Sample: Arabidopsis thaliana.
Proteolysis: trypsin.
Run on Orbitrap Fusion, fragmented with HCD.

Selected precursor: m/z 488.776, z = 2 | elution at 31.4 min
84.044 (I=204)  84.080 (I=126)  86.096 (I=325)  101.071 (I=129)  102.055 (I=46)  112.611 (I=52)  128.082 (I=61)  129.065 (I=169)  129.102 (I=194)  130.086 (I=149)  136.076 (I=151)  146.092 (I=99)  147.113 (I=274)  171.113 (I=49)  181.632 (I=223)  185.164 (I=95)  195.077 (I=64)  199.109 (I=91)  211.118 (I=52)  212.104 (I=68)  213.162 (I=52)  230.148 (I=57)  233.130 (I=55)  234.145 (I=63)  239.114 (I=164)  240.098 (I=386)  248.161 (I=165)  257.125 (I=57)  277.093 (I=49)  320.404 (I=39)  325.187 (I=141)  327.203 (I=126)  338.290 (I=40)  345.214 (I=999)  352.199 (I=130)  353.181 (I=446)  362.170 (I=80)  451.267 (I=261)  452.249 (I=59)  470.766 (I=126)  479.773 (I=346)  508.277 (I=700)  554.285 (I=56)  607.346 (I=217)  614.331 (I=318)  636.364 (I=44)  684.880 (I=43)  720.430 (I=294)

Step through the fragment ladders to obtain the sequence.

A precursor at m/z 488.776 with charge 2+ means a neutral mass of 975.537 Da.

The y series goes from the C-terminus, and its starting value is water plus a proton (19.018):
y1 147.113: +128.095 = K
y2 248.161: +101.048 = T
y3 345.214: +97.053 = P
y4 508.277: +163.063 = Y
y5 607.346: +99.069 = V
y6 720.430: +113.084 = L/I
Spacing between the final y ion and MH+: 256.11 = tentatively Q + Q

So far the sequence reads <gap 256.11>LVYPTK, with masses in place of the unread parts. Mass does not tell L from I, so L stands for either.

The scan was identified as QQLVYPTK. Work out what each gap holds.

Gap 256.11 -> QQ (256.117)
The whole peptide comes to 975.539 Da, against 975.537 measured.

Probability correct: 0.99
Labelled peaks: y1 +K 147.113; y2 +T 248.161; y3 +P 345.214; y4 +Y 508.277; y5 +V 607.346; y6 +L 720.430; b2 +QQ 257.125; y1-H2O 129.102; y1-NH3 130.086; y2-H2O 230.148; y3-H2O 327.203; b2-H2O 239.114; b2-NH3 240.098; b3-H2O 352.199; b3-NH3 353.181; b4-H2O 451.267; b4-NH3 452.249; b5-H2O 614.331; a1 101.071; prec-H2O 2+ 479.773; internal PT-CO 171.113; internal LV-CO 185.164; internal PT 199.109; internal LV 213.162; internal YPT 362.170; immonium Q-NH3 84.044; immonium K-NH3 84.080; immonium L/I 86.096; immonium Y 136.076